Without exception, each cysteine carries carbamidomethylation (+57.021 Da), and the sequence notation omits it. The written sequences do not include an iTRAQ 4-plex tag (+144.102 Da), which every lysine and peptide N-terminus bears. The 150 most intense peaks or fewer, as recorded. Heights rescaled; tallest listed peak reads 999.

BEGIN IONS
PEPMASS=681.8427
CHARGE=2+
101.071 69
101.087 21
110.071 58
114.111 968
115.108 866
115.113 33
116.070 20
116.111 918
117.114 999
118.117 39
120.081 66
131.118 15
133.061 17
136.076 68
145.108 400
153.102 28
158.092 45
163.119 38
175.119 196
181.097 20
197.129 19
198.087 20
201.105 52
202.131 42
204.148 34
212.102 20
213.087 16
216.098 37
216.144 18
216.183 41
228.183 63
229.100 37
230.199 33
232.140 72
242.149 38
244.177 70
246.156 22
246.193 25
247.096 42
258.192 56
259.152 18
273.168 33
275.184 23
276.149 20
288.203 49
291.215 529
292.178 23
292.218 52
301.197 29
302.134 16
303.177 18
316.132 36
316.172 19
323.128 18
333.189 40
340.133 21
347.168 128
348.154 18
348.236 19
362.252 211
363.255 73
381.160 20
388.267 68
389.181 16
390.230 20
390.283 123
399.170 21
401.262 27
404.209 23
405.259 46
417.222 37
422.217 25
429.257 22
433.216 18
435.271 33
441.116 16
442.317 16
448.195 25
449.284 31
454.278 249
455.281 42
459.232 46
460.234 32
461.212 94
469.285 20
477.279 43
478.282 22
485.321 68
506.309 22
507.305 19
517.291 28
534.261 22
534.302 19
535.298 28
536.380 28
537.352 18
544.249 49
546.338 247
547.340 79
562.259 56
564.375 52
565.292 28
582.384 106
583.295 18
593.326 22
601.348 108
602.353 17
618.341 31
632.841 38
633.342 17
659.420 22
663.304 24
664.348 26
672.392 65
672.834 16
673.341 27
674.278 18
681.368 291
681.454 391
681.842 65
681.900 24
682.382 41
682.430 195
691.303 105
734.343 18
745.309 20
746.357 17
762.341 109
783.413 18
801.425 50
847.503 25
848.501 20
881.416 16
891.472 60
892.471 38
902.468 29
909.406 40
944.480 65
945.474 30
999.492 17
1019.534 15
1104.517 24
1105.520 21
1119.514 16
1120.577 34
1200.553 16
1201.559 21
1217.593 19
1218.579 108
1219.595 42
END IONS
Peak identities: 291.215 y1; 454.278 y2; 601.348 y3; 672.392 y4; 801.425 y5; 902.468 y6; 232.140 b1; 347.168 b2; 461.212 b3; 562.259 b4; 691.303 b5; 762.341 b6; 909.406 b7; 783.413 y5-H2O; 999.492 y7-NH3; 544.249 b4-H2O; 674.278 b5-NH3; 745.309 b6-NH3; 204.148 a1; 433.216 a3; 534.261 a4; 663.304 a5; 734.343 a6; 881.416 a7; 672.834 precursor-H2O(2+); 681.842 precursor(2+); 302.134 TEA internal; 348.154 EAF internal; 120.081 F immonium; 136.076 Y immonium; 145.108 tag ion; 114.111 reporter; 115.108 reporter; 115.113 reporter; 116.111 reporter; 117.114 reporter; 118.117 reporter 13C; 292.218 y1 13C; 455.281 y2 13C; 602.353 y3 13C
Call: SDNTEAFYK
Chance of being right: 99%
Modified residues: only the fixed ones
Molecular formula: C55[13C]6H91N13[15N]2O20
Error: +0.1 ppm
Explained intensity: 56%
Bonds covered: 8 of 8
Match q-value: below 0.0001
Taxon: Mus musculus
Precursor neutral mass: 1361.671 Da
Order not fixed by the main ion series: none

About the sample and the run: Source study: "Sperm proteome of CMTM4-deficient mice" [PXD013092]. The sample was sourced from Mus musculus. Sample conditions: material: sperm; itraq mix: Cmtm4 knockout and wild type. The digesting enzyme was trypsin. Instrument used: Q Exactive.